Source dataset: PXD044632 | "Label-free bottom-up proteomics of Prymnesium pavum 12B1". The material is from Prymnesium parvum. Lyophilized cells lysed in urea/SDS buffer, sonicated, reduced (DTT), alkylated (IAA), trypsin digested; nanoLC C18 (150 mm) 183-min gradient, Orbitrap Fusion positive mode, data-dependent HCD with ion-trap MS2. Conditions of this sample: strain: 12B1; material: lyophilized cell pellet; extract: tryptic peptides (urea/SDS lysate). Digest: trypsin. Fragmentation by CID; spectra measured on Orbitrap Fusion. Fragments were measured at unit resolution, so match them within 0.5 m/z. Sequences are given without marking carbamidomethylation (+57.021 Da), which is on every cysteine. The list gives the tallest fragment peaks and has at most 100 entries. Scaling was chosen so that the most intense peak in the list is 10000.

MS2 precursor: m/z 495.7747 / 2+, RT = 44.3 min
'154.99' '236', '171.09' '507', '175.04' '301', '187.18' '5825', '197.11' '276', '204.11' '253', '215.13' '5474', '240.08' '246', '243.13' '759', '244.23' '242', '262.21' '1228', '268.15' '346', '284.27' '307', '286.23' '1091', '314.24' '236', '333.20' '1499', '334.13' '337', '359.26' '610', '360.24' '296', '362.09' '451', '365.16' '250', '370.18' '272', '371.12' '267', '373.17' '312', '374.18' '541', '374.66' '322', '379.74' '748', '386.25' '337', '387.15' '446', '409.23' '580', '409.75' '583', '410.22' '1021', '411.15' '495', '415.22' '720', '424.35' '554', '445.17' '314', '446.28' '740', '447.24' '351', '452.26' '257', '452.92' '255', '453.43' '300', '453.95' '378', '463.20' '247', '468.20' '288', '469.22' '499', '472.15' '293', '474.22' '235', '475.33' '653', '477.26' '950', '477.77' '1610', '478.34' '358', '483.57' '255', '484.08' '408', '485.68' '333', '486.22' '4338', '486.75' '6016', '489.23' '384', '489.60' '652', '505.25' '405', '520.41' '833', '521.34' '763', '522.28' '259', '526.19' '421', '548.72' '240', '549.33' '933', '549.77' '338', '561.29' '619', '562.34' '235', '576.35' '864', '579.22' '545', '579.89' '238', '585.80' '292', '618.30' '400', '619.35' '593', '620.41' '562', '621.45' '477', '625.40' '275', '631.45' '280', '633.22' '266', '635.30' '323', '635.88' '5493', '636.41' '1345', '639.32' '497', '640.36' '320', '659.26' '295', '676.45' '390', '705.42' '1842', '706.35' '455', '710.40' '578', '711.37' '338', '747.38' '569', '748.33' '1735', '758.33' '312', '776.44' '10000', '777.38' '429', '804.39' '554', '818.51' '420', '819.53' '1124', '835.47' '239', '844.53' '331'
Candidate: TLAETISAGK
Probability: 0.99
Competing matches: none close
PTMs: none
Error: -4.5 ppm
Matched intensity: 40%
Cleavages seen: 6 of 9
Taxon: Prymnesium parvum
Observed mass: 989.535 Da
Peak identities: [(187.18, "a(2)"), (197.11, "b(2)-H2O"), (204.11, "y(2)"), (215.13, "b(2)"), (268.15, "b(3)-H2O"), (286.23, "b(3)"), (415.22, "b(4)"), (475.33, "y(5)"), (486.75, "prec-H2O++"), (576.35, "y(6)"), (705.42, "y(7)"), (706.35, "y(7) M+1"), (776.44, "y(8)"), (777.38, "y(8) M+1"), (844.53, "b(9)")]